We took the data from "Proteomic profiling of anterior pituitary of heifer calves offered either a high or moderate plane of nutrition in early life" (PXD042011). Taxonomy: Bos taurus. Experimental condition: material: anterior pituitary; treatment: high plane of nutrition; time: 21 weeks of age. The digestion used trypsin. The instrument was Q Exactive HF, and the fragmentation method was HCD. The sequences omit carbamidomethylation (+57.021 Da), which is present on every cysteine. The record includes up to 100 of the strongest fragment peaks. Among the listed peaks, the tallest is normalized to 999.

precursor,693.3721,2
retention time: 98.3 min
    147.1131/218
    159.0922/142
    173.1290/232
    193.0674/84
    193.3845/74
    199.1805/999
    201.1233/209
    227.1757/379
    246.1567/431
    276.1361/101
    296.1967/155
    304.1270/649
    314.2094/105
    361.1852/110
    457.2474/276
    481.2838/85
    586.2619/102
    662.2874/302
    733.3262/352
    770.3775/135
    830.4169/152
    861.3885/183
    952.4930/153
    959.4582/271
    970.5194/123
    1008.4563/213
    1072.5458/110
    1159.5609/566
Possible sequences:
#1 LLSIEEMLFYK (0.99)
Modified residues: none
Chemical formula: C66H104N12O18S
Theoretical neutral mass: 1384.7312 Da
Precursor error: -1.1 ppm
Bonds covered: 6 of 10
Protein match: Fucose-1-phosphate guanylyltransferase (FPGT, E1B9U5)
Species: Bos taurus
Residues the ladder does not order: E6-L8, F9-Y10
Peak annotations:
147.1131 y1
173.1290 internal LS-CO
199.1805 a2
201.1233 internal LS
227.1757 b2
296.1967 b3-H2O
314.2094 b3
457.2474 y3
830.4169 y6
959.4582 y7
1072.5458 y8